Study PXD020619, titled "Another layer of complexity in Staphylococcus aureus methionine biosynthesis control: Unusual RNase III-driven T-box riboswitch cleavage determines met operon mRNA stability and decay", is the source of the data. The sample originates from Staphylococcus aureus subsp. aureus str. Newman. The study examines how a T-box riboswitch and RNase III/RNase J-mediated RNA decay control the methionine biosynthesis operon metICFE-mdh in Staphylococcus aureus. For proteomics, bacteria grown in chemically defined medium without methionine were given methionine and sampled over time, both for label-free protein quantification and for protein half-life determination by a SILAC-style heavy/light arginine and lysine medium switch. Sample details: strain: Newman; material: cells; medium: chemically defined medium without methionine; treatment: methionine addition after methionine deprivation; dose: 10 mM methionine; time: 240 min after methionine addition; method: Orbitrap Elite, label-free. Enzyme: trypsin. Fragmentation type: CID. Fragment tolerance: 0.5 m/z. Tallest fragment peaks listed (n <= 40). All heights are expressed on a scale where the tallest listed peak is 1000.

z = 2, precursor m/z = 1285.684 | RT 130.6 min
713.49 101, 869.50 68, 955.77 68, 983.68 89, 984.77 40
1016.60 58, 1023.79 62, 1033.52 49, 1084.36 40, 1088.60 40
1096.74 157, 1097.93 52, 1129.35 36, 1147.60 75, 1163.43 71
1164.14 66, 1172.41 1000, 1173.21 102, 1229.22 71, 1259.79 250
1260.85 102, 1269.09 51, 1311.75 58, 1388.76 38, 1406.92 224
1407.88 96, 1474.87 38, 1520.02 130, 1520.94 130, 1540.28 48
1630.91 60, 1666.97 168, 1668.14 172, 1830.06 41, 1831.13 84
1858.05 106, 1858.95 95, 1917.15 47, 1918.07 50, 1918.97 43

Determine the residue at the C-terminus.
Lysine (K).

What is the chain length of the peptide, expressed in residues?
A total of 22 residues.

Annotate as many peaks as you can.
y20^2 (1172.41), y11 (1259.79), y12 (1406.92), y14+i (1668.14), y14 (1666.97), y10 (1096.74), y13 (1520.02), y13+i (1520.94), b15 (1858.05), y11+i (1260.85), y7 (713.49), y12+i (1407.88), b15+i (1858.95), y9 (983.68), b10-NH3 (1147.60), y8 (869.50), y17^2 (1023.79), b11 (1311.75), y10+i (1097.93), y16+i (1918.07), b9-H2O (1033.52), y16 (1917.15), y9+i (984.77), b12 (1474.87), y12-H2O (1388.76)

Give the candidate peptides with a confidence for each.
NLPAEESYFLFYINRPSIIVGK
Confidence: confident, 99%

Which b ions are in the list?
b11, b12 and b15.

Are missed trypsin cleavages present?
Count: 0.